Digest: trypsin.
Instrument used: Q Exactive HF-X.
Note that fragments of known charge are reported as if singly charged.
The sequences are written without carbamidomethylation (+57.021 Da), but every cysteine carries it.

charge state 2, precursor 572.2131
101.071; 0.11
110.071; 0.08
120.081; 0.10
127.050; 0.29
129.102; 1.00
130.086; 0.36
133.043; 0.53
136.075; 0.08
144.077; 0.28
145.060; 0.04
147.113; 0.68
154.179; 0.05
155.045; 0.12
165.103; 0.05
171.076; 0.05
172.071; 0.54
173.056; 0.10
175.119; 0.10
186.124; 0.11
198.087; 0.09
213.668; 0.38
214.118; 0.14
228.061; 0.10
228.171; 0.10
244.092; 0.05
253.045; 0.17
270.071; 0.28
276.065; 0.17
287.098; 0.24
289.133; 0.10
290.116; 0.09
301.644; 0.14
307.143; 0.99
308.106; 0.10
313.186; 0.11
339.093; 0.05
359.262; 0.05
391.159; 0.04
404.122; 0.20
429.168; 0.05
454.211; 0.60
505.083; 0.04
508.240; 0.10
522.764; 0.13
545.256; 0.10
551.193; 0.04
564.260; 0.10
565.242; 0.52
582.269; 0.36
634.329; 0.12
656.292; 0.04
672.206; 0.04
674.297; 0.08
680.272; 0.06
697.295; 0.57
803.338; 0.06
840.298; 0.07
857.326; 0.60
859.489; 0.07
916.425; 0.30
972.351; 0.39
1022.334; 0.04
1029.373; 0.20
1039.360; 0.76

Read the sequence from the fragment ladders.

With m/z 572.2131 and charge 2+, the precursor has a neutral mass of 1142.412 Da.

y-ion ladder, read starting at the C-terminus, from H2O plus a proton (19.018):
y1 147.113: +128.095 = K
y2 307.143: +160.030 = C(+57.02)
y3 454.211: +147.068 = F
y4 582.269: +128.058 = Q
y5 697.295: +115.026 = D
y6 857.326: +160.031 = C(+57.02)
y7 972.351: +115.025 = D
y8 1029.373: +57.022 = G
MH+ exceeds the last y ion by 114.05, corresponding to N

b series, read from the N-terminus, beginning at a proton (1.007):
b2 172.071: +171.064 = a gap consistent with G + N
b3 287.098: +115.027 = D

NGDCDQFCK matches; calculated mass 1142.412 Da.

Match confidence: 0.99
What each peak is: 129.102 is y1-H2O, 307.143 is y2, 147.113 is y1, 454.211 is y3, 857.326 is y6, 697.295 is y5, 172.071 is b2, 133.043 is imm C(cam), 565.242 is y4-NH3, 972.351 is y7, 130.086 is y1-NH3, 582.269 is y4, 144.077 is a2, 270.071 is b3-NH3, 287.098 is b3, 404.122 is internal CDQ, 1029.373 is y8, 276.065 is internal DC, 155.045 is b2-NH3, 101.071 is imm Q, 564.260 is y4-H2O, 173.056 is internal GD, 120.081 is imm F, 308.106 is internal FC, 289.133 is y2-H2O, 290.116 is y2-NH3, 840.298 is y6-NH3, 680.272 is y5-NH3, 244.092 is internal DQ, 429.168 is y6^2, 145.060 is internal GD-CO, 672.206 is b6-H2O, 551.193 is internal CDQF, 391.159 is internal DQF